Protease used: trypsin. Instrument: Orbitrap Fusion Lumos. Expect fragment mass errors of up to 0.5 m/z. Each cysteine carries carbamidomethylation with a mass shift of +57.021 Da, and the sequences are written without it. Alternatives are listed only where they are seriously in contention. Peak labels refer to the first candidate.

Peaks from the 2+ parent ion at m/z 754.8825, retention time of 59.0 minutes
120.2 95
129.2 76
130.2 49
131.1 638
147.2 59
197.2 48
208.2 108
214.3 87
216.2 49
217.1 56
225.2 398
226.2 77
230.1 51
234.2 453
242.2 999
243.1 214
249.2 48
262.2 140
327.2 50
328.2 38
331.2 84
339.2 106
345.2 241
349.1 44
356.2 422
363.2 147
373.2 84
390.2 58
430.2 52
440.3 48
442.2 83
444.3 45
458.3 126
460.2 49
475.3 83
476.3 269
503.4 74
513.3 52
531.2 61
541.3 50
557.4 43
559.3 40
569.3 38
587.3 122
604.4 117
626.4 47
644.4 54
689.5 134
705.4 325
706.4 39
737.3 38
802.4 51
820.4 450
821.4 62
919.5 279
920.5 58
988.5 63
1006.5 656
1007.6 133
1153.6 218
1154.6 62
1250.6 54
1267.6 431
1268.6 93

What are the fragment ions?
242.2 b2; 1006.5 y9; 234.2 y2; 820.4 y7; 1267.6 y11; 356.2 b3; 225.2 b2-NH3; 705.4 y6; 919.5 y8; 476.3 y4; 345.2 y3-H2O; 1153.6 y10; 363.2 y3; 689.5 b6; 1007.6 y9 iso1; 458.3 y4-H2O; 587.3 y5-NH3; 604.4 y5; 339.2 b3-NH3; 120.2 imm(F); 1268.6 y11 iso1; 214.3 a2; 475.3 a4; 129.2 y1-H2O; 503.4 b4; 988.5 y9-H2O; 821.4 y7 iso1; 1154.6 y10 iso1; 147.2 y1; 920.5 y8 iso1; 217.1 y2-NH3; 1250.6 y11-NH3; 802.4 y7-H2O; 216.2 y2-H2O; 460.2 y8++; 706.4 y6 iso1

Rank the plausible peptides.
LQNFSVDTQLESK (very strong)

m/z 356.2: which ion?
Ion: b3. m/z: 356.2. Corresponds to the first 3 residues (LQN), charge 1+.

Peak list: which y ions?
y1, y2, y3, y4, y5, y6, y7, y8, y9, y10 and y11.

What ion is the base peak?
m/z 242.2 corresponds to b2, i.e. the first 2 residues (LQ), charge 1+.

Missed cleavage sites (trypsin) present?
Missed cleavages: none.